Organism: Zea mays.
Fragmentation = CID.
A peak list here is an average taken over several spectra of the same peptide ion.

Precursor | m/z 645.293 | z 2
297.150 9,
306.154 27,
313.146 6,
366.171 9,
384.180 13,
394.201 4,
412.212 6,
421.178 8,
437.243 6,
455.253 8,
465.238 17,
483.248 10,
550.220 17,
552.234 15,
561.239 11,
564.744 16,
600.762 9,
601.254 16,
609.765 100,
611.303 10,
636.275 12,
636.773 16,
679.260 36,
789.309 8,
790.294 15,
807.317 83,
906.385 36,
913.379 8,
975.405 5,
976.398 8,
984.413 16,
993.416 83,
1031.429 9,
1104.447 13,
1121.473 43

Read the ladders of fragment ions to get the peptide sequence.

Precursor neutral mass is 1288.571 Da (m/z 645.293, charge state 2+).

y series read C-terminus first; origin at water plus a proton (19.018):
y2 306.154: +287.136 = possibly M + R, or T + W (order not shown)
y3 421.178: +115.024 = D
y4 550.220: +129.042 = E
y5 679.260: +129.040 = E
y6 807.317: +128.057 = Q
y7 906.385: +99.068 = V
y8 993.416: +87.031 = S
y9 1121.473: +128.057 = Q
Mass difference, last y ion to MH+: 168.11 = possibly A + P (order not shown)

b-ion ladder, read starting at the N-terminus, from a single proton (1.007):
b 297.150: +296.143 = unidentified residues
b 384.180: +87.030 = S
b 483.248: +99.068 = V
b 611.303: +128.055 = Q
b 984.413: +373.110 = unidentified residues
Gap from the last b ion to MH+ - H2O: 287.16 = possibly M + R (order not shown)

Reading, N- to C-terminus: [168.11]QSVQEED[287.136] (unresolved stretches are given as masses).

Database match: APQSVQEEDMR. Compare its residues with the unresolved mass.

168.11 = AP (calculated 168.090)
287.136 = MR (calculated 287.142)
Total: 1288.572 Da calculated, 1288.571 Da from the precursor.

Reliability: 99%
Assignments: 306.154 (y2) | 421.178 (y3) | 550.220 (y4) | 679.260 (y5) | 807.317 (y6) | 906.385 (y7) | 993.416 (y8) | 1121.473 (y9) | 561.239 (y9++) | 609.765 (y10++) | 297.150 (b3) | 384.180 (b4) | 483.248 (b5) | 611.303 (b6) | 984.413 (b9) | 789.309 (y6-H2O) | 790.294 (y6-NH3) | 975.405 (y8-H2O) | 976.398 (y8-NH3) | 1104.447 (y9-NH3) | 552.234 (y9-H2O++) | 600.762 (y10-H2O++) | 601.254 (y10-NH3++) | 366.171 (b4-H2O) | 465.238 (b5-H2O) | 455.253 (a5) | 636.275 (parent-H2O++) | 636.773 (parent-NH3++) | 313.146 (int(PQS)) | 412.212 (int(PQSV))